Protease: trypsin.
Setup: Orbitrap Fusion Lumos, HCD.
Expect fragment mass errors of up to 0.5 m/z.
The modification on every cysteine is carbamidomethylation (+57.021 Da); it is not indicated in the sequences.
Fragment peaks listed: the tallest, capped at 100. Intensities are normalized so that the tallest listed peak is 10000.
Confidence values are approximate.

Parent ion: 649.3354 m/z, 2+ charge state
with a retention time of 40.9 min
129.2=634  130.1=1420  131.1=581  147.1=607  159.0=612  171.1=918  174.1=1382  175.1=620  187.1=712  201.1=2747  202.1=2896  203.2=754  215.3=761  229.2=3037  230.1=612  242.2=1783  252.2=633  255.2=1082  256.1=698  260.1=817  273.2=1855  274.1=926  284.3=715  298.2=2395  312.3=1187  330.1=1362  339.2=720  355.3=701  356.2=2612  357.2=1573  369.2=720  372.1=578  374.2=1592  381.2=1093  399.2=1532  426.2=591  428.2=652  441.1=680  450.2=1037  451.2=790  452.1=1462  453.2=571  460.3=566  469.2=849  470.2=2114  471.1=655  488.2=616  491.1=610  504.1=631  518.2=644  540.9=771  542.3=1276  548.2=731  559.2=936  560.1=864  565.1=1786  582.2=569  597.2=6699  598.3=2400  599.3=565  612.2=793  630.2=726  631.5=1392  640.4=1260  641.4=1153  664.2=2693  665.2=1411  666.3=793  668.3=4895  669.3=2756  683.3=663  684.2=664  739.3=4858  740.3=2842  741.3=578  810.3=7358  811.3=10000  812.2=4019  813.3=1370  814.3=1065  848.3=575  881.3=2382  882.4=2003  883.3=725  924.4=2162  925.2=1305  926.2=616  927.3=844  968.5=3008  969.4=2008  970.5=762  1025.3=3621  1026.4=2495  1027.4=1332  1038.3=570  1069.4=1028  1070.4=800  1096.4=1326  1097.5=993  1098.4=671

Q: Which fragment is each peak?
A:
y2 +LR[Label:13C(6)15N(4)] 298.2
y5 +PSD 597.2
y6 +A 668.3
y7 +A 739.3
y8 +A 810.3
y9 +A 881.3
y10 +S 968.5
y11 +T 1069.4
b2 +DL 229.2
b3 +T 330.1
b5 +SA 488.2
b6 +A 559.2
b7 +A 630.2
b4-H2O 399.2
b5-H2O 470.2
b7-H2O 612.2
b8-H2O 683.3
a2 201.1
prec-H2O++ 640.4
y5 isotope 598.3
y6 isotope 669.3
y7 isotope 740.3
y10 isotope 969.4
y11 isotope 1070.4

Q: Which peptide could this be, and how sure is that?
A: DLTSAAAAPSDLR[Label:13C(6)15N(4)]
Certainty: 99%